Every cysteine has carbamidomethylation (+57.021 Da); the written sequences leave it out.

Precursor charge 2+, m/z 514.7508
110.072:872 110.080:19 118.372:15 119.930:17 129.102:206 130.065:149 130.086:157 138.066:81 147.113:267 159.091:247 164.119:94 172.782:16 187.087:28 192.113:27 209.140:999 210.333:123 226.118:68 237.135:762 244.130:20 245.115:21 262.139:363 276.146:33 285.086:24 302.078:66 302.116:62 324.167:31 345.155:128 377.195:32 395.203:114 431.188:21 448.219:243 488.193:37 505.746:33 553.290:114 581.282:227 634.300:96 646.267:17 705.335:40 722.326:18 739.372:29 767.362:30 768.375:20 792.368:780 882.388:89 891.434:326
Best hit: HVSAWWDK (0.99)
Modified residues: none
Elemental formula: C49H65N13O12
Intensity explained: 88%
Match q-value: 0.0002
Measured neutral mass: 1027.487 Da
Residues the ladder does not order: none
Fragment assignments:
209.140  a(2)
110.072  immonium H
792.368  y(6)
237.135  b(2)
262.139  y(2)
891.434  y(7)
147.113  y(1)
159.091  immonium W
448.219  y(3)
581.282  b(5)
129.102  y(1)-H2O
130.086  y(1)-NH3
345.155  internal SAW
395.203  b(4)
553.290  a(5)
634.300  y(4)
882.388  b(7)
705.335  y(5)
488.193  internal WWD
505.746  precursor-H2O++
377.195  b(4)-H2O
324.167  b(3)
767.362  b(6)
739.372  a(6)
245.115  y(2)-NH3
431.188  y(3)-NH3
244.130  y(2)-H2O

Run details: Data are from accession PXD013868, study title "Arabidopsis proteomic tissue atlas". This sample is of Arabidopsis thaliana origin. Sample conditions: strain: Columbia-0; genotype: wild type. Peptides were generated by digestion with trypsin. MS instrument: Q Exactive HF | fragmentation: HCD.